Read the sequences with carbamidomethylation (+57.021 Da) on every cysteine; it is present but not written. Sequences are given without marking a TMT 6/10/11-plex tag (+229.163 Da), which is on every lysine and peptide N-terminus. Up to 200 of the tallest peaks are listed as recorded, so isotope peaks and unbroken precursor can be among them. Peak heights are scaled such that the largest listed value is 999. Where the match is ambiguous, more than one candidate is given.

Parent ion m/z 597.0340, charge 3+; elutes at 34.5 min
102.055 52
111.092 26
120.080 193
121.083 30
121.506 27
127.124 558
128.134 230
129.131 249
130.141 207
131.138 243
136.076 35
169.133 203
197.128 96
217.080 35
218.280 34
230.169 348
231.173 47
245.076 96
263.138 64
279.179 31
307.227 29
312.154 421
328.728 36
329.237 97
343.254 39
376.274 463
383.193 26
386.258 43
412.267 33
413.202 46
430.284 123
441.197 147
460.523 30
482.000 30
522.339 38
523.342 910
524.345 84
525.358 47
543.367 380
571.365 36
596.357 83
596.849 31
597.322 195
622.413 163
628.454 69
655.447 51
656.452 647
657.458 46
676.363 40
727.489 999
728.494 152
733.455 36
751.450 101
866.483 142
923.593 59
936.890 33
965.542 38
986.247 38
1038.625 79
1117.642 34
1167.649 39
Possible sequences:
  VTLLAPVN[+0.9840]EVFK (0.99)
Molecular formula: C79[13C]8H143N15[15N]2O22; Mass error: -0.1 ppm; Neutral mass: 1788.080 Da; Residues whose order the peaks leave open: none
Marked peaks: y1+ 376.274, y2+ 523.342, y3+ 622.413, y4+ 751.450, y5+ 866.483, y6+ 965.542, b1+ 329.237, b2+ 430.284, b3+ 543.367, b4+ 656.452, b5+ 727.489, b3-H2O+ 525.358, a4+ 628.454, internal PV-CO 169.133, internal PV 197.128, internal N[+0.9840]E-CO 217.080, internal N[+0.9840]E 245.076, internal PVN[+0.9840] 312.154, internal APVN[+0.9840] 383.193, internal PVN[+0.9840]E 441.197, imm(E) 102.055, imm(F) 120.080, tag ion 230.169, reporter 127.124, reporter 128.134, reporter 129.131, reporter 130.141, reporter 131.138, imm(F) iso1 121.083, tag ion iso1 231.173, y2+ iso1 524.345, b4+ iso1 657.458, b5+ iso1 728.494

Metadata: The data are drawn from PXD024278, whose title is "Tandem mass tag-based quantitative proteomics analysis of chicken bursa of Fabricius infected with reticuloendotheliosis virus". The sample originates from Gallus gallus. Sample conditions: strain: specific-pathogen-free chicken; material: bursa of Fabricius; fraction: 5. The digesting enzyme was trypsin. Instrument and fragmentation method: Q Exactive Plus, HCD.